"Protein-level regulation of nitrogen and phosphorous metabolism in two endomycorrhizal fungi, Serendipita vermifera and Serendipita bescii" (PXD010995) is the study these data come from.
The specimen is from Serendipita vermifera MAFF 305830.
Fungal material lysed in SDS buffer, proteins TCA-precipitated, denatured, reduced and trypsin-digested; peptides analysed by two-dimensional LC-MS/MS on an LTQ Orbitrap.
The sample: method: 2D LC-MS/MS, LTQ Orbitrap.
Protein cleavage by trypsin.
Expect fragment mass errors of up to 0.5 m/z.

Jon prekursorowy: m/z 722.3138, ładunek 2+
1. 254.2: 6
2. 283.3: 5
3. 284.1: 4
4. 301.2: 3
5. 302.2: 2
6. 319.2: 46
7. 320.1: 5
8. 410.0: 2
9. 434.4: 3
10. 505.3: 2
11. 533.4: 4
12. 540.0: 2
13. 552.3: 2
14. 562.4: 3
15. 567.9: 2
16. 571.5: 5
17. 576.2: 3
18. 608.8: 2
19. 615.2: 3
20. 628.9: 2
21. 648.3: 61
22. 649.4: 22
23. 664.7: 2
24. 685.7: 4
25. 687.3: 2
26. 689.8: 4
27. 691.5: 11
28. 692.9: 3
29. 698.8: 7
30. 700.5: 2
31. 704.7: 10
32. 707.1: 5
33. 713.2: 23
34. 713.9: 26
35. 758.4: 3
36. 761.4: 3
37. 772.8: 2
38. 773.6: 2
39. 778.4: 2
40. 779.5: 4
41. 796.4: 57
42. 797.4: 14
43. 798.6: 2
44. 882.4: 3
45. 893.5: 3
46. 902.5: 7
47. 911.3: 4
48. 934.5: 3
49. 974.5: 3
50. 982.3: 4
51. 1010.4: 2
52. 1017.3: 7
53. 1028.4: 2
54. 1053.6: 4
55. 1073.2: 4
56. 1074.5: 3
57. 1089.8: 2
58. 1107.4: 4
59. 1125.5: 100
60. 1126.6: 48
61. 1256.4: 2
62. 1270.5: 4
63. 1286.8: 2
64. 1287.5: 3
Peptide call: unidentified